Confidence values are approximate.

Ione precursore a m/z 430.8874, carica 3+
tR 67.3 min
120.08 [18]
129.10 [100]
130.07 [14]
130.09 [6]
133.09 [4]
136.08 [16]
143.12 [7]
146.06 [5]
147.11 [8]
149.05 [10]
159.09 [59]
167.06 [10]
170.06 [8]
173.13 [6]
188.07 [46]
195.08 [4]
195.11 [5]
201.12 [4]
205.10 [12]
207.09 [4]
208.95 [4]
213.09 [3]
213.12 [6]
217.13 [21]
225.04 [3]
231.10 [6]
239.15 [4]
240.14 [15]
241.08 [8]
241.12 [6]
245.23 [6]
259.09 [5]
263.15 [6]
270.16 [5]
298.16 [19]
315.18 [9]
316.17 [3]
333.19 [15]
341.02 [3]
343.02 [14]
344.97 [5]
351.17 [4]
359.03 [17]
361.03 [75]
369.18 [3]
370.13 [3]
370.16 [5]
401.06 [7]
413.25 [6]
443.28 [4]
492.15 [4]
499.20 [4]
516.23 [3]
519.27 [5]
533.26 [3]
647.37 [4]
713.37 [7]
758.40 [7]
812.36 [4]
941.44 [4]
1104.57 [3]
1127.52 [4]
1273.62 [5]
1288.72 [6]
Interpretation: KEEEQKWKW, probability 99%
Mods: none; Calculated mass: 1289.6404 Da; Error: -0.1 ppm; Bonds covered: 5 of 8; Protein's organism: Homo sapiens; Precursor neutral mass: 1289.640 Da; Stretches of unproven order: K1-E4
What each peak is: 159.09 immonium W; 333.19 y2; 240.14 b2-18; 205.10 y1; 315.18 y2-18; 758.40 y5-17; 241.12 b2-17; 519.27 y3; 370.16 b3-17; 647.37 y4; 443.28 int. KWK; 499.20 b4-17; 941.44 b7-17; 316.17 y2-17; 516.23 b4; 369.18 b3-18

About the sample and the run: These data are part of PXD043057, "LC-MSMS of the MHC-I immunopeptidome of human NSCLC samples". The specimen is from Homo sapiens. The sample: material: lung tumor tissue; clinical group: non-small cell lung carcinoma; extract: MHC class I immunoprecipitation (W6/32), eluted peptides. Digestion protocol: none (no protease). Data acquired on orbitrap.